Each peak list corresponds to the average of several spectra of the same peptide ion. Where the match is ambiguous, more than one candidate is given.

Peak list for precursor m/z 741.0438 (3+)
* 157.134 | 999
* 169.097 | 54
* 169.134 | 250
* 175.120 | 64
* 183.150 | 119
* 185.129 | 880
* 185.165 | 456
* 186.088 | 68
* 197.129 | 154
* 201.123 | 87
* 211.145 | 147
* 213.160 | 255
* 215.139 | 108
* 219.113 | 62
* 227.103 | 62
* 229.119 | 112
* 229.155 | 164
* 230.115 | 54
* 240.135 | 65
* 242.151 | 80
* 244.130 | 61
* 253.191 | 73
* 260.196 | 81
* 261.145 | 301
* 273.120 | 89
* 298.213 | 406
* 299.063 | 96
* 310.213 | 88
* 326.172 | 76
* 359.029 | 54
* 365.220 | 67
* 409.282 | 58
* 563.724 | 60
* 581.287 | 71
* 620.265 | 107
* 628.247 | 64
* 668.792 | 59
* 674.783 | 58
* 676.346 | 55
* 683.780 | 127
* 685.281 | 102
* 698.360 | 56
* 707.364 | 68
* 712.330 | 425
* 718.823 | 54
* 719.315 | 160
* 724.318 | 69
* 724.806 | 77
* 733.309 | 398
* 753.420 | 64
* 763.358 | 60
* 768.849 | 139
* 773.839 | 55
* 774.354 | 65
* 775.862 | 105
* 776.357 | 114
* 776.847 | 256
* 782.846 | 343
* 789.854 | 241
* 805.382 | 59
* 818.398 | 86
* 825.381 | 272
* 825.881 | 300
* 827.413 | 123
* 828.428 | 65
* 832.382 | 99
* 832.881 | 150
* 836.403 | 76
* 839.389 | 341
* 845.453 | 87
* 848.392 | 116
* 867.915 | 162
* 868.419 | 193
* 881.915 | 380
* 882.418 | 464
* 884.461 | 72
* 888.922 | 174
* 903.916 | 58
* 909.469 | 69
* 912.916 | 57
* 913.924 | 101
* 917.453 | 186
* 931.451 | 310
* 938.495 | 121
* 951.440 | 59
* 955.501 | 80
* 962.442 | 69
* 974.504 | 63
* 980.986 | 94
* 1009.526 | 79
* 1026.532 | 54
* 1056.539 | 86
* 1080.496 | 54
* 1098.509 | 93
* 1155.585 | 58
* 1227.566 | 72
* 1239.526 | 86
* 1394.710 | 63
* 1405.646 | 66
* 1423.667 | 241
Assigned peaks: 753.42 is y7 | 884.46 is y8 | 955.50 is y9 | 1026.53 is y10 | 1155.59 is y11 | 1394.71 is y14 | 197.13 is b2 | 827.41 is b8 | 938.50 is y9-NH3 | 581.29 is b6-H2O | 169.13 is a2 | 828.43 is b8 13C
Peptide call: PVSDSLLDPAAEAAMGHIELGK, strong
Mods: none
Formula: C96H157N25O33S
Intensity explained: 8%
Cleavages seen: 7 of 21
Protein: Coenzyme A biosynthesis bifunctional protein CoaBC (coaBC, P0ABQ0)
Residues: 59-80
Organism: Escherichia coli

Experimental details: Sample origin: Escherichia coli. Fragment ions were generated by HCD.